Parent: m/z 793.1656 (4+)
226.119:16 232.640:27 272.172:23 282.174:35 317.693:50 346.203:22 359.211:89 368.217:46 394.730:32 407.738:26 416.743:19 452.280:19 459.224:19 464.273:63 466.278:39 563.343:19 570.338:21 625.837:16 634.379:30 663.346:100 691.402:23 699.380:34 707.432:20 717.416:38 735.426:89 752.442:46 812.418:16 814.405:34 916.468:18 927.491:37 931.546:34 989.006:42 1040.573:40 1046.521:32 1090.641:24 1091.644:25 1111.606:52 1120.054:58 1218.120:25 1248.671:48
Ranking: {"RGIHVATPVFDGAQETEIHALLDEGQLPR": 0.99}
Mods: none | Cleavages seen: 17 of 28 | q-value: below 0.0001 | Measured neutral mass: 3168.633 Da | Residues the ladder does not order: R1-H4, A13-I18, G25-L27, P28-R29
Peak labels: 272.172 (y2 +PR), 570.338 (y5 +GQL), 699.380 (y6 +E), 814.405 (y7 +D), 927.491 (y8 +L), 1040.573 (y9 +L), 1111.606 (y10 +A), 1248.671 (y11 +H), 989.006 (y18(2+)), 1046.521 (y19(2+) +D), 1120.054 (y20(2+) +F), 1218.120 (y22(2+) +PV), 812.418 (y22(3+)), 464.273 (b4), 232.640 (b4(2+)), 563.343 (b5 +V), 282.174 (b5(2+)), 634.379 (b6 +A), 317.693 (b6(2+)), 735.426 (b7 +T), 368.217 (b7(2+)), 416.743 (b8(2+) +P), 931.546 (b9 +V), 466.278 (b9(2+)), 625.837 (b12(2+) +FDG), 916.468 (y16-NH3(2+)), 717.416 (b7-H2O), 359.211 (b7-H2O(2+)), 407.738 (b8-H2O(2+)), 707.432 (a7), 459.224 (int PVFD)

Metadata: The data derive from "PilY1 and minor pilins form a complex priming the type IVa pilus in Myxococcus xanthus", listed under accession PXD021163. The sample comes from Myxococcus xanthus DK 1622. The sample: strain: DK1622 derivative. Peptides were generated by digestion with trypsin. Instrument: Q Exactive.